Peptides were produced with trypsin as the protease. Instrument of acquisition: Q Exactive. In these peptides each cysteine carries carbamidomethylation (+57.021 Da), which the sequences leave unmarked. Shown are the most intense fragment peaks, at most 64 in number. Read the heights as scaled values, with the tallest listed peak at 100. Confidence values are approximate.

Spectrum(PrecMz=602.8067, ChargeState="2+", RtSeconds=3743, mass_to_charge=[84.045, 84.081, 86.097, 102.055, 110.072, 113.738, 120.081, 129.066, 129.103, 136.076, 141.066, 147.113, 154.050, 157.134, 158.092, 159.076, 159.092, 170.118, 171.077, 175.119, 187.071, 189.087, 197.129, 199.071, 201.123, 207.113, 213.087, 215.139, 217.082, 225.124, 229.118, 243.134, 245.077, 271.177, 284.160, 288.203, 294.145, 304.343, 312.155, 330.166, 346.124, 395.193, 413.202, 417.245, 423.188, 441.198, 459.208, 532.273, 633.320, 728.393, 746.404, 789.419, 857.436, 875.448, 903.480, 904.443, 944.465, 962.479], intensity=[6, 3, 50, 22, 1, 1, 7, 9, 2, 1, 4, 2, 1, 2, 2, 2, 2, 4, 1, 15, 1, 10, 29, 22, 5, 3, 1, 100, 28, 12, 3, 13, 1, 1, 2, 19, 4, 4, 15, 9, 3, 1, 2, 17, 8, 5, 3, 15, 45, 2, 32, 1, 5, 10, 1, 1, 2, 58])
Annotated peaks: imm. E-H2O = 84.05; imm. L/I = 86.10; a1 = 102.06; y1-NH3 = 158.09; y1 = 175.12; internal SE-CO = 189.09; internal SE-H2O = 199.07; internal IS = 201.12; a2 = 215.14; internal SE = 217.08; b2-H2O = 225.12; b2 = 243.13; internal DE = 245.08; y2-NH3 = 271.18; y2 = 288.20; b3-H2O = 312.16; b3 = 330.17; internal TDE = 346.12; y3 = 417.25; b4-H2O = 441.20; b4 = 459.21; y4 = 532.27; y5 = 633.32; y6-H2O = 728.39; y6 = 746.40; y7-H2O = 857.44; y7 = 875.45; y8-H2O = 944.47; y8 = 962.48
Peptide: EISELTDELR
Confidence: almost certain, 99%
PTMs: none
Mass error: +0.5 ppm
Intensity explained: 83%
Cleavages seen: 8 of 9
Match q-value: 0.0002
Observed mass: 1203.599 Da